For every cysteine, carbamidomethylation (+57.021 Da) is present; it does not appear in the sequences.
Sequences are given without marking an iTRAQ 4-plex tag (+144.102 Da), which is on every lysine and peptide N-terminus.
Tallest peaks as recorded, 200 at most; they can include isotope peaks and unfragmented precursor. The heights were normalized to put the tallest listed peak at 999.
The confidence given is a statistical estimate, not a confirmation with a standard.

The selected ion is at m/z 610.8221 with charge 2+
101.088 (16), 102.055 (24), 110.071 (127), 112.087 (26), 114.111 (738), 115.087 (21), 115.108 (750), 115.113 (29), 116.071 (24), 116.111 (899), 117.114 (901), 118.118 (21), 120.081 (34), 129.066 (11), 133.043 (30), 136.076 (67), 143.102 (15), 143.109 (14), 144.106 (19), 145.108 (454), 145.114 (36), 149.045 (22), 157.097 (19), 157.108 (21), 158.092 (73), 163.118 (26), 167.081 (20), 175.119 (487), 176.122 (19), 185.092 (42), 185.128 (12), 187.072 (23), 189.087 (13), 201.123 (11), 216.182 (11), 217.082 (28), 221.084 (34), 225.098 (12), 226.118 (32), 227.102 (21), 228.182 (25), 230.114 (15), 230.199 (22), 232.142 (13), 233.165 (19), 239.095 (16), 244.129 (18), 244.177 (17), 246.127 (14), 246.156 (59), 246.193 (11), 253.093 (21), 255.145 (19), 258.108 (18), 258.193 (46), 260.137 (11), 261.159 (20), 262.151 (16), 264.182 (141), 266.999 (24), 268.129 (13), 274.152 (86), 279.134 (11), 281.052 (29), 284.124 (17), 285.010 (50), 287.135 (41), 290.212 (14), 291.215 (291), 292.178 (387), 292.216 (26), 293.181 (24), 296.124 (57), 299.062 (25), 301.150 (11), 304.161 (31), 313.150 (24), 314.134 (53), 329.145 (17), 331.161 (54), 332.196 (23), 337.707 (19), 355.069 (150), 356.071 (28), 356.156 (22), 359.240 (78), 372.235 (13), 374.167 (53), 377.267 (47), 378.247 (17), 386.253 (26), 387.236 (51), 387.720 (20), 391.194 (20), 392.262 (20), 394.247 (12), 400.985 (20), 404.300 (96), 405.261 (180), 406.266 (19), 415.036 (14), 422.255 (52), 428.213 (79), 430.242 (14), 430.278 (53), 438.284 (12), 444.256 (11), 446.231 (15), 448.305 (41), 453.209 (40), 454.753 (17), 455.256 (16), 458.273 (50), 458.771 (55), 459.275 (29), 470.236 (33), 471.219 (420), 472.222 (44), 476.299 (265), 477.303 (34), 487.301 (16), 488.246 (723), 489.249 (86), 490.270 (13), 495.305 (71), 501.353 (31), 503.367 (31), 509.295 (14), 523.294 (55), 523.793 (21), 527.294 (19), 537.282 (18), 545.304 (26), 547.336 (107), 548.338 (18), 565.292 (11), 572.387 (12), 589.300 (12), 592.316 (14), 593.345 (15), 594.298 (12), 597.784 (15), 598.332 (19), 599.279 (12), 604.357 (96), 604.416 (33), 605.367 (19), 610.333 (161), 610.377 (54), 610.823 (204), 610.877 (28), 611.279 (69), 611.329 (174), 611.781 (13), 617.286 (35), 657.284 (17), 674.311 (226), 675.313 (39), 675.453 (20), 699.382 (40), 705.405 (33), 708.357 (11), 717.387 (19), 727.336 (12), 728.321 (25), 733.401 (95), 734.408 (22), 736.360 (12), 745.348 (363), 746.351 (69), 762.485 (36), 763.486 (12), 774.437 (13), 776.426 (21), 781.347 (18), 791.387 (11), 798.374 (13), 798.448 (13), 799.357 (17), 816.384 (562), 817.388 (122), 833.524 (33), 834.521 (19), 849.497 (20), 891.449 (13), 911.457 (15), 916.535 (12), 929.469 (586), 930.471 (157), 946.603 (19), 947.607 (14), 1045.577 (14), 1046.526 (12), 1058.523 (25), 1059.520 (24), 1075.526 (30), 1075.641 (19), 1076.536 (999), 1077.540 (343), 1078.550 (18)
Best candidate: FLAAGEPSER (confidence 99%)
Chemical formula: C51[13C]3H85N14[15N]O17
Precursor error: -1.8 ppm
Bond coverage: 9 of 9
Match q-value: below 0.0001
Protein match: Secretory carrier-associated membrane protein (Scamp2, A0A1L1SUU4)
Location: 89-98
Matched peaks:
- 102.055: E immonium
- 112.087: R-17 immonium
- 114.111: tag reporter
- 115.108: tag reporter
- 115.113: tag reporter
- 116.111: tag reporter
- 117.114: tag reporter
- 118.118: tag reporter iso1
- 120.081: F immonium
- 129.066: internal AG
- 145.108: cleaved tag
- 157.097: internal PS-28
- 157.108: y1-18
- 158.092: y1-17
- 167.081: internal PS-18
- 175.119: y1
- 176.122: y1 iso1
- 185.092: internal PS
- 185.128: internal LA
- 187.072: internal GE
- 189.087: internal SE-28
- 217.082: internal SE
- 227.102: internal EP
- 258.108: internal AGE
- 264.182: a1
- 284.124: internal GEP
- 287.135: y2-17
- 292.178: b1
- 293.181: b1 iso1
- 296.124: internal EPS-18
- 304.161: y2
- 314.134: internal EPS
- 329.145: y6-17^2+
- 374.167: y3-17
- 377.267: a2
- 391.194: y3
- 405.261: b2
- 406.266: b2 iso1
- 448.305: a3
- 470.236: y4-18
- 471.219: y4-17
- 472.222: y4-17 iso1
- 476.299: b3
- 477.303: b3 iso1
- 488.246: y4
- 489.249: y4 iso1
- 547.336: b4
- 548.338: b4 iso1
- 599.279: y5-18
- 604.357: b5
- 610.823: p^2+
- 611.329: p^2+ iso1
- 617.286: y5
- 657.284: y6-17
- 674.311: y6
- 675.313: y6 iso1
- 705.405: a6
- 727.336: y7-18
- 728.321: y7-17
- 733.401: b6
- 734.408: b6 iso1
- 745.348: y7
- 746.351: y7 iso1
- 798.374: y8-18
- 799.357: y8-17
- 816.384: y8
- 817.388: y8 iso1
- 911.457: y9-18
- 929.469: y9
- 930.471: y9 iso1
- 1046.526: b9

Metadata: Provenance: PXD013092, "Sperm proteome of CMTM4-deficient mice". Source species: Mus musculus. Recorded for this sample: material: sperm; itraq mix: Cmtm4 knockout and wild type. Enzyme: trypsin. The mass spectrometer used for acquisition was Q Exactive.